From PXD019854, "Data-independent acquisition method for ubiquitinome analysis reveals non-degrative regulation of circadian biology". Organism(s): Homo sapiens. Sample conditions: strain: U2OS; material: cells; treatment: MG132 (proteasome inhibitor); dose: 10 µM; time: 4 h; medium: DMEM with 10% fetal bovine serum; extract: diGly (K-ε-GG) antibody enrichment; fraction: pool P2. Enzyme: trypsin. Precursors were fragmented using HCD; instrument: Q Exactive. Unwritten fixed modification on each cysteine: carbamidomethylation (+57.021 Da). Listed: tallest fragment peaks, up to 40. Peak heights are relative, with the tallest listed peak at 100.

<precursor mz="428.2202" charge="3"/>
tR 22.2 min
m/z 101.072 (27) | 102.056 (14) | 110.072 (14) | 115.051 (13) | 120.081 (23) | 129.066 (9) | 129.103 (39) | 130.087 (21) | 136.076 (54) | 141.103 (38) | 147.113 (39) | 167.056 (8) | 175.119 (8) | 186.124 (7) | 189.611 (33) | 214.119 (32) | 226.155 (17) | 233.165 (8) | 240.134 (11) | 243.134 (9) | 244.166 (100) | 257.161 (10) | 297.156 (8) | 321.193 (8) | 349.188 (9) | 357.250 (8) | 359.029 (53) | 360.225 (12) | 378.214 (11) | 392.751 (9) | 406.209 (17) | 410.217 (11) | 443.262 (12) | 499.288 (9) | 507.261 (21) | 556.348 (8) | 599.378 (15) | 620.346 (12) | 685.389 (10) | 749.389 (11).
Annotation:
- y1, 147.113
- y3, 360.225
- y4, 507.261
- y5, 620.346
- y6, 749.389
- b2, 406.209
- y1-H2O, 129.103
- y1-NH3, 130.087
- y4-CH4SO, 443.262
- y5-CH4SO, 556.348
- y6-CH4SO, 685.389
- a2, 378.214
- imm(Q), 101.072
- imm(E), 102.056
- imm(Y), 136.076
Call: K[GG]YQELM[Oxidation]NVK
Assignment confidence: 99%
Chemical formula: C55H91N15O18S | Calculated mass: 1281.6387 Da | Precursor error: +0.0 ppm | Intensity explained: 40% | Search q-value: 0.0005 | From protein: Keratin, type II cytoskeletal 80 (KRT80, Q6KB66) | Protein positions: 365-373 | Observed mass: 1281.639 Da | Stretches of unproven order: K1-Y2, N7-V8